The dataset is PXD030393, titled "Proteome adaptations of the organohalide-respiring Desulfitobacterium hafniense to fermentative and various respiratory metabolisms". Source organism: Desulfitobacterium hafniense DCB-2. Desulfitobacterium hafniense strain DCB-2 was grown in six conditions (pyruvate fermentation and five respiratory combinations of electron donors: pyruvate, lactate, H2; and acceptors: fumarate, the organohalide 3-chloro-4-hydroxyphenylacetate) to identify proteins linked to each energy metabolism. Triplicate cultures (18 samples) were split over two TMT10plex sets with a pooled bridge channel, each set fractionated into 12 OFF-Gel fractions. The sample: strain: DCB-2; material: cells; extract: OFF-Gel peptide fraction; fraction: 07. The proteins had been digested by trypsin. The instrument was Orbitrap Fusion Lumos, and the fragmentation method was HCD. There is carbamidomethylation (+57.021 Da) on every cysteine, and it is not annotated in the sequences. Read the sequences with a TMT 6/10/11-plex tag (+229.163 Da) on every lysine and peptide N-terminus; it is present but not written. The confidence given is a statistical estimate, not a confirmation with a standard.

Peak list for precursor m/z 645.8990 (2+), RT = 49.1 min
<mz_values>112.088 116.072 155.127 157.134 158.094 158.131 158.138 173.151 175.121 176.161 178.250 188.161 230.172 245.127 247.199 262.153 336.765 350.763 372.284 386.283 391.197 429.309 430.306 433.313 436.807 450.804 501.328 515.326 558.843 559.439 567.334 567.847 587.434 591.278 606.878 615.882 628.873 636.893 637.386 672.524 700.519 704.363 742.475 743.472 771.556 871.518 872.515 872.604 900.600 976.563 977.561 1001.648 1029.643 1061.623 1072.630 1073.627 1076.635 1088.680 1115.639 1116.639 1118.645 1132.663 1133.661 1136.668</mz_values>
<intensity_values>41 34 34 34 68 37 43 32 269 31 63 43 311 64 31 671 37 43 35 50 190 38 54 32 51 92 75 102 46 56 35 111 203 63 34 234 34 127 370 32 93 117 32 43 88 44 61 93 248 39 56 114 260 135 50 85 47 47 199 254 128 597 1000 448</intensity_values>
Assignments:
175.121 y1
262.153 y2
391.197 y3
591.278 y5
704.363 y6
587.434 b1
700.519 b2
771.556 b3
900.600 b4
450.804 b4²⁺
1029.643 b5
515.326 b5²⁺
558.843 b6²⁺
158.094 y1-NH3
245.127 y2-NH3
559.439 a1
672.524 a2
872.604 a4
1001.648 a5
636.893 precursor-H2O²⁺
637.386 precursor-NH3²⁺
112.088 R-NH3 immonium
230.172 intact tag
Candidate: KLAEESR
Chance of being right: 99%
Runners-up: nothing close
Mods: only the fixed ones | Precursor error: +9.7 ppm | Bonds covered: 6 of 6 | Protein match: Methyl-accepting chemotaxis sensory transducer (Dhaf_3136, B8G098) | Position in protein: 538-544 | Taxon: Desulfitobacterium hafniense